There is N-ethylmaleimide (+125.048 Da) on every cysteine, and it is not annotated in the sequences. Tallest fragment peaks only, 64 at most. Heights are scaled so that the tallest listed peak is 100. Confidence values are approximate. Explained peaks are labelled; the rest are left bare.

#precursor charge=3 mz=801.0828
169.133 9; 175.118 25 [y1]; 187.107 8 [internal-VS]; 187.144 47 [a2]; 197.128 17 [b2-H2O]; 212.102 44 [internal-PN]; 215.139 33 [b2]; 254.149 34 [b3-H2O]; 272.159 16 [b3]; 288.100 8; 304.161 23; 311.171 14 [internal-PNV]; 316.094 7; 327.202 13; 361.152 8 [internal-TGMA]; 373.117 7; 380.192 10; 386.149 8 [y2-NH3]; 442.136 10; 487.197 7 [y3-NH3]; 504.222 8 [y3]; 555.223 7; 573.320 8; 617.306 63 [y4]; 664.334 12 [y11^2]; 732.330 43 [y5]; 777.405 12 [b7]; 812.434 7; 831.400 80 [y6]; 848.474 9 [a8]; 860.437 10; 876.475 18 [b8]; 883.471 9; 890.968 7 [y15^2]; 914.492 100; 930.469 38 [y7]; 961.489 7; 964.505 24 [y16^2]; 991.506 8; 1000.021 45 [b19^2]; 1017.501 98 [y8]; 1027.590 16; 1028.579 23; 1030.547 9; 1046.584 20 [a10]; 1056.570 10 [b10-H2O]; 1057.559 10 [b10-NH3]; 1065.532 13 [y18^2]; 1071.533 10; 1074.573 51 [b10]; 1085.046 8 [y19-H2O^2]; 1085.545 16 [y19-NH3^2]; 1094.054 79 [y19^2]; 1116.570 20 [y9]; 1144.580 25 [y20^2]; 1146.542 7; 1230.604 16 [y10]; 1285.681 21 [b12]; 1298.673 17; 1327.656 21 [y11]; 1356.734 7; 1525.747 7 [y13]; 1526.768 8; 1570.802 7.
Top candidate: LTGMAFRVPTPNVSVVDLTCR
Confidence in the match: 0.99
Modified residues: only the fixed ones | Precursor error: -1.2 ppm | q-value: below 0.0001

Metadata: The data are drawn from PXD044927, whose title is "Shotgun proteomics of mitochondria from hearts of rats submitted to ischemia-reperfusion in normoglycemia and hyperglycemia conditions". Sample organism: Rattus norvegicus. The sample: material: cardiac mitochondria; treatment: ex vivo ischemia-reperfusion; medium: hyperglycemic Krebs-Henseleit buffer. Digestion protease: trypsin. Tandem mass spectra were obtained on Q Exactive HF.